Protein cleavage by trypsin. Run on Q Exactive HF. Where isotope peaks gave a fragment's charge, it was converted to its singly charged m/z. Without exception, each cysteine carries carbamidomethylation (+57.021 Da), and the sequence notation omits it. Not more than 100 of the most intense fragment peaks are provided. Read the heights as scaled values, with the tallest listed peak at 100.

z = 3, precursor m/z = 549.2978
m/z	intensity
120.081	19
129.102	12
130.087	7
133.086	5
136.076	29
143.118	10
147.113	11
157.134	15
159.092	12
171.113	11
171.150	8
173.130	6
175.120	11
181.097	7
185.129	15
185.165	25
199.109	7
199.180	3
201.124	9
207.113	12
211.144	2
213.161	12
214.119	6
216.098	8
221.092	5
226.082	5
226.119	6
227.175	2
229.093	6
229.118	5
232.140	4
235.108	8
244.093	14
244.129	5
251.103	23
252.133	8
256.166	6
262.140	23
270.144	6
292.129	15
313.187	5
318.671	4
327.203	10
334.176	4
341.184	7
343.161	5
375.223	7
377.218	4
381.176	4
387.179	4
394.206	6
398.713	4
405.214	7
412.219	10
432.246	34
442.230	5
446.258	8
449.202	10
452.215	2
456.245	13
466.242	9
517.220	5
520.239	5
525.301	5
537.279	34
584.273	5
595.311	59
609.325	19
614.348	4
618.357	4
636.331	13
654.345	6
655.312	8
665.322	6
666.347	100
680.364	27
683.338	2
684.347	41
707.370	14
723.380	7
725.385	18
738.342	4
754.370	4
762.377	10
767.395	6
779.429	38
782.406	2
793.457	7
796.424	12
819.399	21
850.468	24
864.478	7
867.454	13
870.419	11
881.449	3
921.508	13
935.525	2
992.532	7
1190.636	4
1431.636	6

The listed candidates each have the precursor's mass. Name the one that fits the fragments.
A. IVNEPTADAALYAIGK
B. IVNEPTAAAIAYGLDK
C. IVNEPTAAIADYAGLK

B

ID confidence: 0.99
Peak labels:
129.102	y1-H2O
130.087	y1-NH3
136.076	Y immonium
143.118	int(GL-CO)
147.113	y1
157.134	int(AI-CO)
171.113	int(GL)
181.097	int(PT-H2O)
185.129	int(AI)
185.165	a2
199.109	int(PT)
201.124	int(LD-CO)
207.113	int(AY-CO)
213.161	b2
214.119	int(VN)
216.098	int(NE-CO)
221.092	int(YG)
226.082	int(NE-H2O)
229.118	int(LD)
235.108	int(AY)
244.093	int(NE)
244.129	y2-H2O
252.133	int(PTA-H2O)
256.166	int(AAI)
262.140	y2
270.144	int(PTA)
292.129	int(AYG)
327.203	b3
334.176	int(YGL)
341.184	int(PTAA)
343.161	int(VNE)
375.223	y3
405.214	int(IAYG)
412.219	int(PTAAA)
432.246	y4
449.202	int(YGLD)
456.245	b4
525.301	int(PTAAAI)
595.311	y5
636.331	b6-H2O
654.345	b6
666.347	y6
707.370	b7-H2O
725.385	b7
779.429	y7
796.424	b8
850.468	y8
867.454	b9
921.508	y9
992.532	y10
1190.636	y12